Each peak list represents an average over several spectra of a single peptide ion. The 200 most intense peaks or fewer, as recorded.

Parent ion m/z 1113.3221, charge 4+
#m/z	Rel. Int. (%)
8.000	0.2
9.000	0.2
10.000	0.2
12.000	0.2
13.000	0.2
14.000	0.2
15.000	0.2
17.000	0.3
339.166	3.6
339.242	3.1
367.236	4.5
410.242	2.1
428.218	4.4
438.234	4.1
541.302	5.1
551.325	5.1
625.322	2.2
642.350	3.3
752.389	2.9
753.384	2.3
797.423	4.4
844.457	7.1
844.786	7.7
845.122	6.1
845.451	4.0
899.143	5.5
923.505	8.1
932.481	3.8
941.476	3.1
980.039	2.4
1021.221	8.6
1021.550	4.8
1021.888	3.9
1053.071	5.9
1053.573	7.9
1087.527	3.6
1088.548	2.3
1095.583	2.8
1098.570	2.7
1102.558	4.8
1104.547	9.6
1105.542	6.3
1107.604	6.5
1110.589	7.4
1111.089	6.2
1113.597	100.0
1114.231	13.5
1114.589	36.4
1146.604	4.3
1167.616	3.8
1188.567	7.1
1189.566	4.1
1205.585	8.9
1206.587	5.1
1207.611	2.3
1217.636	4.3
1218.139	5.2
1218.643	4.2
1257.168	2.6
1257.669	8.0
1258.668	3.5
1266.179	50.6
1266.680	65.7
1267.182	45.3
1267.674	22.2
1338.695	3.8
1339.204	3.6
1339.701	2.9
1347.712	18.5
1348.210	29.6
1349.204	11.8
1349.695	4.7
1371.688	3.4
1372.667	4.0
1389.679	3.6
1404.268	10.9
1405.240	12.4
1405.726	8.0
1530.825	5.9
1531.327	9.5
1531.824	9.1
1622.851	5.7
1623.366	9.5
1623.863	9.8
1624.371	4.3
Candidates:
* AIENLTQGN[Deamidated]YTPSPGVIYPTLDFLQEQSLITIREEEGGKK [probable]
Chemical formula: C198H313N49O67
Theoretical neutral mass: 4449.2591 Da
Intensity explained: 60%
Protein match: Transcriptional regulator YqjI (yqjI, P64588)
Protein positions: 84-123
Order not fixed by the main ion series: I2-N4, Q7-T11, P12-S13, P14-V16, T20-L21, F23-I30, T31-I32, R33-K40
Peak labels: PSPG internal at 339.166; PGVI internal at 367.236; b4+ at 428.218; PSPGV internal at 438.234; b5+ at 541.302; PSPGVI internal at 551.325; b6-NH3+ at 625.322; b6+ at 642.350; b7-H2O+ at 752.389; b7-H2O+ isotope at 753.384; y22+++ at 844.457; y22+++ isotope at 844.786; y22+++ 2nd isotope at 845.122; y22+++ 3rd isotope at 845.451; y8+ at 932.481; y18++ at 1053.071; y18++ isotope at 1053.573; b10-H2O+ at 1087.527; b10-H2O+ isotope at 1088.548; y39++++ at 1095.583; y19++ at 1110.589; y19++ isotope at 1111.089; y10+ at 1146.604; b11-H2O+ at 1188.567; b11-H2O+ isotope at 1189.566; y21++ at 1217.636; y21++ isotope at 1218.139; y21++ 2nd isotope at 1218.643; y22-H2O++ at 1257.168; y22-NH3++ at 1257.669; y22++ at 1266.179; y22++ isotope at 1266.680; y22++ 2nd isotope at 1267.182; y22++ 3rd isotope at 1267.674; y23-H2O++ at 1338.695; y23-H2O++ isotope at 1339.204; y23-H2O++ 2nd isotope at 1339.701; y23++ at 1347.712; y23++ isotope at 1348.210; y24++ at 1404.268; y27++ at 1530.825; y27++ isotope at 1531.327; y27++ 2nd isotope at 1531.824; y29++ at 1622.851; y29++ isotope at 1623.366; y29++ 2nd isotope at 1623.863; y29++ 3rd isotope at 1624.371

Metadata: Source species: Escherichia coli. Frag. method: HCD.